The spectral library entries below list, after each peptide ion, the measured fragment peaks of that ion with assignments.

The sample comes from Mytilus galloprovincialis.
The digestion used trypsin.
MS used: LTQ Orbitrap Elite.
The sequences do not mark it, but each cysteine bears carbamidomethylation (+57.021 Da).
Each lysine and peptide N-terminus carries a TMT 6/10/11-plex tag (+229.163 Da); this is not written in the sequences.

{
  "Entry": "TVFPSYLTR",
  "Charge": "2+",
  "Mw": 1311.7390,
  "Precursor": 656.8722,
  "peakList": {"261.266": 100, "257.253": 99, "259.259": 91, "1155.608": 87, "230.168": [87, "whole tag"], "577.350": [85, "b3"], "259.272": 80, "257.266": 80, "251.245": 76, "253.252": 76, "136.074": [66, "Y immonium"], "175.118": [63, "y1"], "331.215": [61, "b1"], "430.282": [55, "b2"], "736.392": [47, "y6"], "761.433": [47, "b5"], "348.152": [39, "internal PSY"], "1158.620": 37, "303.221": [28, "a1"], "1154.610": 28, "883.461": [25, "y7"], "259.138": [24, "y2-NH3"], "402.288": [23, "a2"], "248.178": 23, "982.530": [22, "y8"], "924.496": [20, "b6"], "330.142": [19, "internal PSY-H2O"], "185.091": 19, "120.080": [19, "F immonium"], "719.366": [18, "y6-NH3"], "896.502": [18, "a6"], "315.174": 18, "743.421": [17, "b5-H2O"], "1083.572": 17, "461.236": [16, "internal PSYL"], "1157.620": 15, "1312.732": [14, "precursor"], "433.241": 14, "351.308": 14, "733.438": [13, "a5"], "1137.584": 13, "188.158": 12, "276.164": [12, "y2"], "866.432": [11, "y7-NH3"], "186.151": 10, "372.221": [10, "y3-NH3"], "549.357": [10, "a3"], "552.310": [9, "y4"], "173.148": 8, "167.080": 8, "517.311": 7, "1111.576": 7, "389.246": [7, "y3"], "287.190": 7, "116.070": 7, "1140.594": 7, "110.070": 6, "332.157": [6, "internal FPS"], "215.137": 6, "251.100": 6, "1123.555": 6, "320.158": 6, "467.224": 6, "1114.581": 6}
}
Confidence: 99%

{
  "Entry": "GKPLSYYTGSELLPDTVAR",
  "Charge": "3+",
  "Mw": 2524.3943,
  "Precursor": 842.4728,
  "peakList": {"658.352": [100, "y6"], "446.273": [92, "y4"], "253.242": 86, "255.261": 78, "257.255": 77, "1076.692": 71, "255.248": 71, "941.619": [70, "b5"], "253.254": 69, "259.262": 66, "261.269": 64, "1157.613": [61, "y11"], "259.275": 60, "230.170": [56, "whole tag"], "1258.669": [51, "y12"], "175.119": [46, "y1"], "136.076": [32, "Y immonium"], "314.135": [28, "internal PDT"], "552.845": [23, "b6^2+"], "644.451": [23, "b2"], "884.522": [21, "y8"], "213.087": [20, "internal PD"], "1421.725": [17, "y13"], "713.411": [17, "b9^2+"], "641.325": [16, "y6-NH3"], "821.451": [15, "b11^2+"], "634.378": [15, "b7^2+"], "756.931": [15, "b10^2+"], "771.438": [15, "y7"], "489.334": 15, "1013.557": [14, "y9"], "427.797": [13, "b4^2+"], "308.732": 12, "229.130": [10, "y2-NH3"], "296.124": [10, "internal PDT-H2O"], "345.226": [10, "y3"], "217.082": [10, "internal SE"], "158.093": [9, "y1-NH3"]}
}
Confidence: 99%

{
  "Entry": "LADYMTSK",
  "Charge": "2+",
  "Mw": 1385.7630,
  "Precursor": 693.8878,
  "peakList": {"230.170": [100, "whole tag"], "259.261": 84, "257.254": 82, "259.274": 82, "257.267": 66, "529.316": [44, "b3"], "253.241": 44, "255.260": 42, "255.248": 41, "251.247": 39, "315.258": [21, "a1"], "343.253": [18, "b1"], "376.275": [17, "y1"], "1228.642": 13, "188.159": 12, "564.353": [11, "y3"], "463.306": [9, "y2"], "823.419": [8, "b5"], "858.457": [8, "y5"], "414.291": [7, "b2"], "973.481": [7, "y6"], "136.075": [6, "Y immonium"], "351.310": 6, "664.383": 5, "1044.516": [5, "y7"], "1232.648": 5, "186.152": 4, "386.297": [4, "a2"], "1385.762": 4, "795.421": [4, "a5"], "173.149": 3, "248.179": 3, "229.166": 3, "110.071": 3, "924.462": [3, "b6"], "1045.507": 3, "313.243": 3, "175.119": 2, "120.080": 2, "175.156": 2, "896.468": [2, "a6"], "1210.611": 2, "1029.497": 2, "457.331": 2, "350.133": 2, "317.258": 2, "528.312": 2, "431.318": 2, "330.270": 2, "1157.585": 2, "1231.631": 2, "199.215": 2, "1051.252": 2, "1087.325": 2, "523.276": 1, "300.154": 1, "1385.666": 1, "1300.227": 1, "906.449": [1, "b6-H2O"], "869.365": 1, "251.102": 1, "435.220": 1, "1016.955": 1, "1090.341": 1}
}
Confidence: 99%

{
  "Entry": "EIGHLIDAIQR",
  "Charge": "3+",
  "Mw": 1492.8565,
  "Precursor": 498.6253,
  "peakList": {"529.317": [100, "b3"], "175.119": [33, "y1"], "715.408": [32, "y6"], "359.211": [27, "b1"], "487.298": [26, "y4"], "602.324": [25, "y5"], "666.375": [19, "b4"], "472.295": [17, "b2"], "319.694": 15, "286.150": [13, "y2-NH3"], "211.107": 13, "638.381": [13, "a4"], "300.155": [11, "internal IDA"], "444.301": [9, "a2"], "271.176": 9, "230.170": [9, "whole tag"], "331.217": [8, "a1"], "828.491": [8, "y7"], "158.092": [7, "y1-NH3"], "333.691": [6, "b4^2+"], "229.118": [6, "internal ID"], "199.180": 5, "259.261": 5, "257.255": 5, "251.247": 5, "269.123": 5, "257.267": 5, "268.140": 5, "261.268": 5, "255.248": 4, "167.092": 4, "110.067": 1}
}
Confidence: 99%